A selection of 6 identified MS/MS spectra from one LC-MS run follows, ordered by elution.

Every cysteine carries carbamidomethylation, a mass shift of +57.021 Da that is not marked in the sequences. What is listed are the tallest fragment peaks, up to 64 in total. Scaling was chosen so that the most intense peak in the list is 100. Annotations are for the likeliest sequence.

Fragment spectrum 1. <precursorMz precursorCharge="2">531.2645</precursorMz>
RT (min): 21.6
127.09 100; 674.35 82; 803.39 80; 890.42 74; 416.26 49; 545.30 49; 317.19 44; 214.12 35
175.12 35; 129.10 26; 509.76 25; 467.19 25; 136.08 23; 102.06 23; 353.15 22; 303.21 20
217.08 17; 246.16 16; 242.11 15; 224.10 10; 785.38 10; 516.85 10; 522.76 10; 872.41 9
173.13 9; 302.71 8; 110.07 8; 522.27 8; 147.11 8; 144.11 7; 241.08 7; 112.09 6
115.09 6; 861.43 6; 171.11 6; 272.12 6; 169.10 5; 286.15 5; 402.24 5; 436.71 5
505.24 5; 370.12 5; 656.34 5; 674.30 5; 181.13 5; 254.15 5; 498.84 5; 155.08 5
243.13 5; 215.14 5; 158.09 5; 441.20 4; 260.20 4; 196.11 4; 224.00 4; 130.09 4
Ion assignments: 175.12: y1 +R, 246.16: y2 +A, 317.19: y3 +A, 416.26: y4 +V, 545.30: y5 +E, 674.35: y6 +E, 803.39: y7 +E, 890.42: y8 +S, 158.09: y1-17, 656.34: y6-18, 785.38: y7-18, 872.41: y8-18, 436.71: y8-18^2, 242.11: b2-17, 144.11: a1, 522.76: prec-17^2, 171.11: internal VA, 217.08: internal SE, 102.06: Imm-E, 112.09: Imm-R-17
Candidate peptides:
1. [+43.0058]-KSEEEVAAR (0.99)
Mods: carbamylation on the N-terminus
Calculated mass: 1060.5149 Da
Protein match: Lactotransferrin (LTF, P02788)
Organism: Homo sapiens
Measured neutral mass: 1060.514 Da
Stretches of unproven order: none

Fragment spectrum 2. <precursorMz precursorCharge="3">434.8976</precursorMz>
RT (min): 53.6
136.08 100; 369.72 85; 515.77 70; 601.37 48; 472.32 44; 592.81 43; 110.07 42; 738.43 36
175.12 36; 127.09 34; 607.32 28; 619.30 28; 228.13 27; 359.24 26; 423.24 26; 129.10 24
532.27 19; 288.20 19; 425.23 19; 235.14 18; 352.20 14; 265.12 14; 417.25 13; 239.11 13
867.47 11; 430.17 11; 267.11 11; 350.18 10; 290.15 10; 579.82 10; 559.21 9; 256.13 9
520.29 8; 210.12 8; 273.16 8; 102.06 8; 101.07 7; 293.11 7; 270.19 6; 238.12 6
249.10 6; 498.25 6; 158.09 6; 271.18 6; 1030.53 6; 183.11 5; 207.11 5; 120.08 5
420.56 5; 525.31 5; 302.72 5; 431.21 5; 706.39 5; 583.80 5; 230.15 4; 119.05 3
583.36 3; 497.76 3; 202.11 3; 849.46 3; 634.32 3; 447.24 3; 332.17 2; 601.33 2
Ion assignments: 175.12: y1 +R, 288.20: y2 +L, 359.24: y3 +A, 472.32: y4 +L, 601.37: y5 +E, 738.43: y6 +H, 369.72: y6^2, 867.47: y7 +E, 1030.53: y8 +Y, 515.77: y8^2, 579.82: y9^2 +K, 273.16: b2 +[+43.0058]-TK, 158.09: y1-17, 270.19: y2-18, 271.18: y2-17, 583.36: y5-18, 849.46: y7-18, 425.23: y7-18^2, 256.13: b2-17, 239.11: internal EH-28, 249.10: internal EH-18, 265.12: internal YE-28, 267.11: internal EH, 293.11: internal YE, 430.17: internal YEH, 559.21: internal YEHE, 102.06: Imm-E, 110.07: Imm-H, 136.08: Imm-Y
Candidate peptides:
1. [+43.0058]-TKYEHELALR (0.98)
Mods: carbamylation on the N-terminus
Calculated mass: 1301.6728 Da
Protein match: Keratin, type I cytoskeletal 16 (KRT16, P08779)
Organism: Homo sapiens
Measured neutral mass: 1301.671 Da
Stretches of unproven order: none

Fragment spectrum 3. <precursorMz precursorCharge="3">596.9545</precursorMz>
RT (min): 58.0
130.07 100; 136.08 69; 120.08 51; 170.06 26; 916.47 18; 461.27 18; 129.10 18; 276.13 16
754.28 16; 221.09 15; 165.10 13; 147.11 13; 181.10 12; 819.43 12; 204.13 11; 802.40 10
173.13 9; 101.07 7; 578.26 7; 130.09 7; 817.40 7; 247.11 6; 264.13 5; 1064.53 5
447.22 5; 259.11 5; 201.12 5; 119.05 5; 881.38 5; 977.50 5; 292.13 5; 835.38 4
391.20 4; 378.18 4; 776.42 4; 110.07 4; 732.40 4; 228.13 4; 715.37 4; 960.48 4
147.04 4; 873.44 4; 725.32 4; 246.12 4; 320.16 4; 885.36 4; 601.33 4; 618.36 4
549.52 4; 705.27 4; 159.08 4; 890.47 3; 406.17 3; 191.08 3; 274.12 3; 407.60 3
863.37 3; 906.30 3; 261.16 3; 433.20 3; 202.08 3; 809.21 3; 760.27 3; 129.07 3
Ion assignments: 147.11: y1 +K, 461.27: y5, 618.36: y6 +R[+0.9840], 732.40: y7 +N, 819.43: y8 +S, 890.47: y9 +A, 977.50: y10 +S, 1064.53: y11 +S, 221.09: b2 +YG, 320.16: b3 +V, 578.26: b7, 725.32: b8 +F, 129.10: y1-18, 130.09: y1-17, 601.33: y6-17, 715.37: y7-17, 802.40: y8-17, 873.44: y9-17, 960.48: y10-17, 881.38: b10-18, 159.08: internal SA, 173.13: internal SI-28, 201.12: internal SI, 202.08: internal SN, 274.12: internal GFS-18, 292.13: internal GFS, 120.08: Imm-F, 136.08: Imm-Y
Candidate peptides:
1. YGVSGGGFSSASNR[+0.9840]GGSIK (0.98)
Mods: citrullination on R14
Calculated mass: 1787.8438 Da
Protein match: Keratin, type II cytoskeletal 3 (KRT3, P12035)
Organism: Homo sapiens
Measured neutral mass: 1787.842 Da
Stretches of unproven order: Y1-G2, S4-G7, G15-I18

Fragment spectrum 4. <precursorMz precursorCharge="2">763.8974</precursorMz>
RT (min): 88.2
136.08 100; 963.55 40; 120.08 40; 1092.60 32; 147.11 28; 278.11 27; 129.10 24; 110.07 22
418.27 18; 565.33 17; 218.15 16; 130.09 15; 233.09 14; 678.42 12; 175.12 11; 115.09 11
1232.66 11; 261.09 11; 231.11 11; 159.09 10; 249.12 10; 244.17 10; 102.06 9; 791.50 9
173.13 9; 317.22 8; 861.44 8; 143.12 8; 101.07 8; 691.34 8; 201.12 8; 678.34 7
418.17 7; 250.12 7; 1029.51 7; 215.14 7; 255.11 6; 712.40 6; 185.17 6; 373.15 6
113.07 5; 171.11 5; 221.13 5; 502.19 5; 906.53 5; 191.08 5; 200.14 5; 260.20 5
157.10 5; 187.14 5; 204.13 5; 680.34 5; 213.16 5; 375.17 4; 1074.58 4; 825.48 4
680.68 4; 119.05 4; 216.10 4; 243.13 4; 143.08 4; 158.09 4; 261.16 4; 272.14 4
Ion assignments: 147.11: y1 +K, 218.15: y2 +A, 317.22: y3 +V, 418.27: y4 +T, 565.33: y5 +F, 678.42: y6 +L, 791.50: y7 +L, 906.53: y8 +D, 963.55: y9 +G, 1092.60: y10 +E, 278.11: b2 +YN, 129.10: y1-18, 130.09: y1-17, 200.14: y2-18, 201.12: y2-17, 1074.58: y10-18, 1232.66: y11-17, 261.09: b2-17, 418.17: b3-17, 250.12: a2, 143.12: internal VA-28, 171.11: internal VA, 221.13: internal FT-28, 231.11: internal FT-18, 249.12: internal FT, 261.16: internal LF, 272.14: internal NR[+0.9840], 102.06: Imm-E, 120.08: Imm-F, 136.08: Imm-Y
Candidate peptides:
1. YNR[+0.9840]EGDLLFTVAK (0.99)
Mods: citrullination on R3
Calculated mass: 1525.7777 Da
Protein match: Eukaryotic translation initiation factor 3 subunit I (EIF3I, Q13347)
Organism: Homo sapiens
Measured neutral mass: 1525.780 Da
Stretches of unproven order: Y1-N2

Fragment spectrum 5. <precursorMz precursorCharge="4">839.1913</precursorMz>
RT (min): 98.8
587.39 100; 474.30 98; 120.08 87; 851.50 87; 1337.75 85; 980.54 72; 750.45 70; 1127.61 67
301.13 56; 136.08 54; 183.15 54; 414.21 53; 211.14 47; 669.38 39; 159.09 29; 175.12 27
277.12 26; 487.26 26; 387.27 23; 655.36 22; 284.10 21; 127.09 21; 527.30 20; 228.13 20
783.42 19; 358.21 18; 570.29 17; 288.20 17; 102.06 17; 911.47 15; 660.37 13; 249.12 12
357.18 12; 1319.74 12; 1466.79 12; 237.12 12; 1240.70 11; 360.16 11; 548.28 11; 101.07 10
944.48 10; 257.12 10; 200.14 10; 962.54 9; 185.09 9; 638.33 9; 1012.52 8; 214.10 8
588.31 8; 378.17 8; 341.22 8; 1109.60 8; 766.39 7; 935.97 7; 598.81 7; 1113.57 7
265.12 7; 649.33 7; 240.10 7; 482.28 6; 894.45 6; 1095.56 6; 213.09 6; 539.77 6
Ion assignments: 175.12: y1 +R, 288.20: y2 +L, 387.27: y3 +V, 474.30: y4 +S, 587.39: y5 +L, 750.45: y6 +Y, 851.50: y7 +T, 980.54: y8 +E, 1127.61: y9 +F, 1240.70: y10 +L, 1337.75: y11 +P, 669.38: y11^2, 1466.79: y12 +E, 301.13: b2 +WN, 414.21: b3 +L, 527.30: b4 +L, 655.36: b5 +Q, 783.42: b6 +Q, 911.47: b7 +Q, 1012.52: b8 +T, 1113.57: b9 +T, 944.48: b16^2, 962.54: y8-18, 1109.60: y9-18, 1319.74: y11-18, 660.37: y11-18^2, 284.10: b2-17, 638.33: b5-17, 766.39: b6-17, 894.45: b7-17, 1095.56: b9-18, 935.97: b16-17^2, 183.15: internal PL-28, 200.14: internal NL-28, 211.14: internal PL, 228.13: internal NL, 237.12: internal TY-28, 249.12: internal FE-28, 257.12: internal QQ, 265.12: internal TY, 277.12: internal FE, 341.22: internal NLL, 357.18: internal NLE, 358.21: internal PLF, 360.16: internal FET-18, 378.17: internal FET, 487.26: internal EPLF, 588.31: internal PLFET, 101.07: Imm-Q, 102.06: Imm-E, 120.08: Imm-F, 136.08: Imm-Y, 159.09: Imm-W
Candidate peptides:
1. WNLLQQQTTTTSSK[+43.0058]NLEPLFETYLSVLR (0.99)
Mods: carbamylation on K14
Calculated mass: 3352.7303 Da
Protein match: Keratin, type II cytoskeletal 4 (KRT4, P19013)
Organism: Homo sapiens
Measured neutral mass: 3352.736 Da
Stretches of unproven order: W1-N2, T10-L16

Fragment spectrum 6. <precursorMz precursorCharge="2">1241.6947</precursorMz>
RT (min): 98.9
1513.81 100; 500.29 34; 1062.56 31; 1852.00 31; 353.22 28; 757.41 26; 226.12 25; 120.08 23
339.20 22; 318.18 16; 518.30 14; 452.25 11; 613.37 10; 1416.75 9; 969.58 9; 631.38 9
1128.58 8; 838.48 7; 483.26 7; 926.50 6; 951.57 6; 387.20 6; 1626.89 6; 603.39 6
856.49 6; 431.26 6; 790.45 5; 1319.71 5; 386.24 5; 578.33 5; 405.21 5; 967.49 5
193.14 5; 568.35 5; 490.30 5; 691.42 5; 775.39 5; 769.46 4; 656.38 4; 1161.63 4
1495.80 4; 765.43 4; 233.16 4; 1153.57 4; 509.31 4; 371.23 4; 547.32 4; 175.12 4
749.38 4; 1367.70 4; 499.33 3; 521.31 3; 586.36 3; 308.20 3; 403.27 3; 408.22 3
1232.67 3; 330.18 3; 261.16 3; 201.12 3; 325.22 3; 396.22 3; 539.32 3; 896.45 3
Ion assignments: 547.32: y4, 765.43: y6 +FA, 1062.56: y9 +PAE, 1161.63: y10 +V, 1232.67: y11 +A, 1319.71: y12 +S, 1416.75: y13 +P, 1513.81: y14 +P, 757.41: y14^2, 1626.89: y15 +L, 1852.00: y17 +PQ, 926.50: y17^2, 318.18: b3 +GLF, 431.26: b4 +I, 518.30: b5 +S, 631.38: b6 +L, 856.49: b8 +PQ, 969.58: b9 +L, 1495.80: y14-18, 500.29: b5-18, 613.37: b6-18, 838.48: b8-18, 951.57: b9-18, 403.27: a4, 490.30: a5, 603.39: a6, 201.12: internal IS, 226.12: internal PQ, 233.16: internal LF-28, 261.16: internal LF, 308.20: internal LPP, 339.20: internal LPQ, 452.25: internal PPSAV, 120.08: Imm-F
Candidate peptides:
1. GLFISLPQLPPSAVPAEFAWTIK (0.99)
Mods: none
Calculated mass: 2481.3672 Da
Protein match: Tissue alpha-L-fucosidase (FUCA1, P04066)
Organism: Homo sapiens
Measured neutral mass: 2481.375 Da
Stretches of unproven order: G1-F3, P7-Q8, P15-E17, F18-A19, W20-K23

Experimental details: The specimen is from Homo sapiens. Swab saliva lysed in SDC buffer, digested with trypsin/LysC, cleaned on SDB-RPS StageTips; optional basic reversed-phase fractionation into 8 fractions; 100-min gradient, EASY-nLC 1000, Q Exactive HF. The sample: material: saliva; clinical group: healthy; fraction: 3. Proteins were cut into peptides with trypsin. Fragmentation | HCD.